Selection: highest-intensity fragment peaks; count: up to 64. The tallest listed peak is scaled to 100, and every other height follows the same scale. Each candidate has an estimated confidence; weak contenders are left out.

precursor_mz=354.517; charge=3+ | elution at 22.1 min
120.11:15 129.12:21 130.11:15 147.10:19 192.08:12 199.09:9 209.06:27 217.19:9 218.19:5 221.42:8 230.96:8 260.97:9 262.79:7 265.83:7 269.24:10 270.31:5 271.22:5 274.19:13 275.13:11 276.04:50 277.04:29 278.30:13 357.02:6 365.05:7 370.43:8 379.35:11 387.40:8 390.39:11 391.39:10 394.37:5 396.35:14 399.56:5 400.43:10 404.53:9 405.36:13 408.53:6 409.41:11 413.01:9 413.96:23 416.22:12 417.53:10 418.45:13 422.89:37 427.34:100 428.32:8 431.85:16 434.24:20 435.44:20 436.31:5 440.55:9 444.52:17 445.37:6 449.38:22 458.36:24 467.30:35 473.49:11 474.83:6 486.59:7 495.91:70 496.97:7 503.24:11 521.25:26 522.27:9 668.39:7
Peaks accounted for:
  147.10 y1
  434.24 y4
  521.25 y5
  668.39 y6
  427.34 y7(2+)
  495.91 y8(2+)
  209.06 b2
  394.37 b3
  271.22 b4(2+)
  379.35 b6(2+)
  422.89 b7(2+)
  458.36 b8(2+)
  129.12 y1-H2O
  120.11 immonium F
  522.27 y5 13C
Interpretation: AHK[+57.0215]FSESAK (0.75)

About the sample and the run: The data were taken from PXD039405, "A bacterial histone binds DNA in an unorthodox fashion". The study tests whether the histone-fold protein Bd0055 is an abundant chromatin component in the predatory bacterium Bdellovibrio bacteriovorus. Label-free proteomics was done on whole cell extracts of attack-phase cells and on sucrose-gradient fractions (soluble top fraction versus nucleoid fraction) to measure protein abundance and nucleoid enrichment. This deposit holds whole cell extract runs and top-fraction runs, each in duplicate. Sample conditions: organism: Bdellovibrio bacteriovorus; material: cells; extract: sucrose gradient top fraction (soluble cytosolic proteins); method: LTQ Orbitrap Velos, CID, 120 min stepped gradient. The protein sample was treated with trypsin for digestion. Fragmentation = CID. The fragment scans are low resolution (about ±0.5 m/z).